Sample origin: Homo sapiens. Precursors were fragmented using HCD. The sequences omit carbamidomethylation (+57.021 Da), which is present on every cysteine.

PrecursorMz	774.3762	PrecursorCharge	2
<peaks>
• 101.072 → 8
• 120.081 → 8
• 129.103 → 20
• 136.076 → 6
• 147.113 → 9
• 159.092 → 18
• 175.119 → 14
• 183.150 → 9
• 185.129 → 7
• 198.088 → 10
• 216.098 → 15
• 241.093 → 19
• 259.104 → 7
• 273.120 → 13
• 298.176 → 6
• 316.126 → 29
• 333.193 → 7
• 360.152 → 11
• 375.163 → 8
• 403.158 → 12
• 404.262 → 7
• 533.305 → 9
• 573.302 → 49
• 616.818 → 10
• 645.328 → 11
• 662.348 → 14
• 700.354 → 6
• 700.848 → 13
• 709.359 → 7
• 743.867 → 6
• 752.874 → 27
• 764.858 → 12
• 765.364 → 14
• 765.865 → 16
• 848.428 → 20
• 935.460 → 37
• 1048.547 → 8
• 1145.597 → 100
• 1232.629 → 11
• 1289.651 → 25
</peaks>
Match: [Carbamyl]-SQGSPLSWEETKR
ID confidence: secure, 99%
Elemental formula: C65H102N20O24 | Theoretical neutral mass: 1546.7376 Da | Explained intensity: 75% | Bonds covered: 11 of 12 | Protein match: Glutamate--cysteine ligase catalytic subunit (GCLC, P48506) | Protein positions: 5-17 | Species: Homo sapiens | Measured neutral mass: 1546.738 Da | Order taken from the database: T11-K12
Peaks accounted for:
y9 1145.597
y9(2+) 573.302
y7 935.460
b3 316.126
y11 1289.651
y6 848.428
b2-18 241.093
imm. W 159.092
parent-17(2+) 765.865
y1 175.119
y5 662.348
int QGS 273.120
y12-17(2+) 700.848
b4 403.158
y11(2+) 645.328
y10 1232.629
y10(2+) 616.818
y4 533.305
y8 1048.547
a4 375.163
imm. Q 101.072
y12(2+) 709.359
b2 259.104
y3 404.262
int SPL 298.176
y12-18(2+) 700.354